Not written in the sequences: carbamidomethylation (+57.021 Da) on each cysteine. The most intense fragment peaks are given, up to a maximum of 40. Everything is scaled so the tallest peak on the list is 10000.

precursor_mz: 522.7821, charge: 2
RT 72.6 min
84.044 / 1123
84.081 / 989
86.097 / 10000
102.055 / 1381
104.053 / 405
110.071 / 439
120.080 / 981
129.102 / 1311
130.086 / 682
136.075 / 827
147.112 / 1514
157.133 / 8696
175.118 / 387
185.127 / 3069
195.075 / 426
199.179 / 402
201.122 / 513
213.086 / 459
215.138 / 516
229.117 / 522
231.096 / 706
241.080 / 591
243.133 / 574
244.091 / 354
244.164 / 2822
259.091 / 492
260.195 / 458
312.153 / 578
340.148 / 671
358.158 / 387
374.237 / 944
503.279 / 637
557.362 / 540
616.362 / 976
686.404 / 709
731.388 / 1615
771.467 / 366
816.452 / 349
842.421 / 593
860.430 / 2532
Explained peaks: 147.112 (y1), 260.195 (y2), 374.237 (y3), 503.279 (y4), 616.362 (y5), 731.388 (y6), 860.430 (y7), 185.127 (b2), 129.102 (y1-H2O), 130.086 (y1-NH3), 842.421 (y7-H2O), 157.133 (a2), 201.122 (internal-DL-CO), 215.138 (internal-LE-CO), 229.117 (internal-DL), 243.133 (internal-LE), 244.091 (internal-EN), 340.148 (internal-LED-H2O), 358.158 (internal-LED), 84.044 (imm E-H2O), 84.081 (imm K-NH3), 86.097 (imm L/I), 102.055 (imm E)
Putative peptide: ALEDLENLK
Reliability: 0.99
Modified residues: none | Calculated monoisotopic mass: 1043.5499 Da | Mass error: -0.2 ppm | Intensity explained: 78% | Cleavages seen: 7 of 8 | Protein match: Plectin b (LOC115567390, A0A671WSJ2) | Species: Sparus aurata | Neutral mass: 1043.550 Da | Order taken from the database: A1-L2

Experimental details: Sample: Sparus aurata. Sample details: material: skin mucus; treatment: hypoxia. The proteins underwent trypsin digestion. Spectrometer: Q Exactive.